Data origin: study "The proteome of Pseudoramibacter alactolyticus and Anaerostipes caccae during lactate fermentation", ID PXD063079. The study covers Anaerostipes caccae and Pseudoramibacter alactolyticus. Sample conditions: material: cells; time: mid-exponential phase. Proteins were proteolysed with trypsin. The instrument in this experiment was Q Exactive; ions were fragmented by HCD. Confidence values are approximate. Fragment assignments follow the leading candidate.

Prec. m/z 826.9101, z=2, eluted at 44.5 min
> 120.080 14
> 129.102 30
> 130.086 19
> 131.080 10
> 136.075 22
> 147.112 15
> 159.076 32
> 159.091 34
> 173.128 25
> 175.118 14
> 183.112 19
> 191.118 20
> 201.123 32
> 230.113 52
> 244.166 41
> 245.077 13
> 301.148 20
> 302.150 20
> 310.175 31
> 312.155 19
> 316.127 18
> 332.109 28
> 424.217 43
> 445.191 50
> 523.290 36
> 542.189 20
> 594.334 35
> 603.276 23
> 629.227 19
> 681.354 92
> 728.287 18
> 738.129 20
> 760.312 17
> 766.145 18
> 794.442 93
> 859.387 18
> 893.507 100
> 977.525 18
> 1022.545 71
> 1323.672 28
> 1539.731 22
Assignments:
y1	147.112
y2	310.175
y3	424.217
y4	523.290
y6	681.354
y7	794.442
y8	893.507
y9	1022.545
y13	1539.731
b2	201.123
b4	445.191
b6	760.312
b7	859.387
y1-H2O	129.102
y1-NH3	130.086
b2-H2O	183.112
b3-H2O	312.155
a2	173.128
int SA-CO	131.080
int SA	159.076
int ED	245.077
int WE	316.127
int SED	332.109
imm Y	136.075
imm W	159.091
Sequence: LSEDWEVISAVNYK [high]
Matched intensity: 70%; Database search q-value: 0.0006; Source protein: Dehydratase large subunit (HMP0721_1963, E6MIX8); Position in protein: 508-521; Organism: Pseudoramibacter alactolyticus; Observed mass: 1651.806 Da; Stretches of unproven order: E3-D4, S9-A10